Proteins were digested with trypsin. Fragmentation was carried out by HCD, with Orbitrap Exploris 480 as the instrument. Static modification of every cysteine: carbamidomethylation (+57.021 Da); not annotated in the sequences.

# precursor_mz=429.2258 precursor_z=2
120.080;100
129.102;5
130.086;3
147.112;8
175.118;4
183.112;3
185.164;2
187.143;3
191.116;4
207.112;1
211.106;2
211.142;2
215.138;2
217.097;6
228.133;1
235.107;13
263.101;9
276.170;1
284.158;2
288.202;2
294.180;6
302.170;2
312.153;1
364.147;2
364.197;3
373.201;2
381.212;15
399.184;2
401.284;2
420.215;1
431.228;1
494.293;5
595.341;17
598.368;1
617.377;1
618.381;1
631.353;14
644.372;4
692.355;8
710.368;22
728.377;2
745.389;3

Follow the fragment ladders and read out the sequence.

The precursor is at m/z 429.2258, its charge is 2+, and its neutral mass is 856.437 Da.

Starting from water plus a proton (19.018), the y series reads from the C-terminus:
y1 147.112: +128.094 = K
y2 294.180: +147.068 = F
y3 381.212: +87.032 = S
y4 494.293: +113.081 = L/I
y5 595.341: +101.048 = T
y6 710.368: +115.027 = D
From: last y ion; to: whole peptide (MH+); difference: 147.08 = F

b ions read from the N-terminal end; the starting point is a proton (1.007):
b2 263.101: +262.094 = a gap that fits D + F, or M + M (order open)
b3 364.147: +101.046 = T

The peptide FDTISFK is the match, with a theoretical mass of 856.433 Da. Note that the steps do not separate L from I.

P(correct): 0.99
Explained peaks: immonium F at 120.080, y1-H2O at 129.102, y1-NH3 at 130.086, y1 at 147.112, internal TI-CO at 187.143, internal TI at 215.138, a2 at 235.107, b2 at 263.101, y2-H2O at 276.170, internal TIS-H2O at 284.158, y2 at 294.180, internal TIS at 302.170, b3 at 364.147, y3 at 381.212, p-H2O++ at 420.215, y4 at 494.293, y5 at 595.341, y6-H2O at 692.355, y6 at 710.368